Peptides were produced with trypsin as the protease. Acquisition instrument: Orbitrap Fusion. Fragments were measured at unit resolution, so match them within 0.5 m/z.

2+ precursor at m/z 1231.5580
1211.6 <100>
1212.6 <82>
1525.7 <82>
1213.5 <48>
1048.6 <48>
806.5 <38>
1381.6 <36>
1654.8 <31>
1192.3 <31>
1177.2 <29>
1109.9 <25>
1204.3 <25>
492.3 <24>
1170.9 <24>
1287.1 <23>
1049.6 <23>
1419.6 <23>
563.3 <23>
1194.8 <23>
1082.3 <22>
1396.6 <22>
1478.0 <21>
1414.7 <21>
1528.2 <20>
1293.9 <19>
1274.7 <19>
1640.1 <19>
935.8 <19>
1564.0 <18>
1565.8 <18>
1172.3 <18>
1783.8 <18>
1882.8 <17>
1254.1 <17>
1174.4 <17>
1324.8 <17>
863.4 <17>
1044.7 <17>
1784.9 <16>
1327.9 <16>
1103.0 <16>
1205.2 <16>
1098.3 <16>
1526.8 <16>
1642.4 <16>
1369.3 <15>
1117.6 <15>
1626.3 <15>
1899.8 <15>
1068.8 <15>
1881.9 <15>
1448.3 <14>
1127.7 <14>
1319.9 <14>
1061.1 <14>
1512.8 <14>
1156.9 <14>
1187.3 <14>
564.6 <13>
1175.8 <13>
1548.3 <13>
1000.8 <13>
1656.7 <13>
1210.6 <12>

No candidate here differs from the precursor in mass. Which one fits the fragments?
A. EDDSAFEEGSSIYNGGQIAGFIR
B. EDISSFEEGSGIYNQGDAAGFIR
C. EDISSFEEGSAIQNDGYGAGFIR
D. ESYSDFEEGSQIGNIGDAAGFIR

B (EDISSFEEGSGIYNQGDAAGFIR).

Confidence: near certain
Assignments: 492.3 (y4), 563.3 (y5), 806.5 (y8), 1048.6 (y10), 1211.6 (y11), 1324.8 (y12), 1381.6 (y13), 1525.7 (y15), 1654.8 (y16), 1783.8 (y17), 1414.7 (b13), 1656.7 (b15), 1899.8 (b18), 1396.6 (b13-H2O), 1049.6 (y10 13C), 1212.6 (y11 13C), 1526.8 (y15 13C), 1784.9 (y17 13C)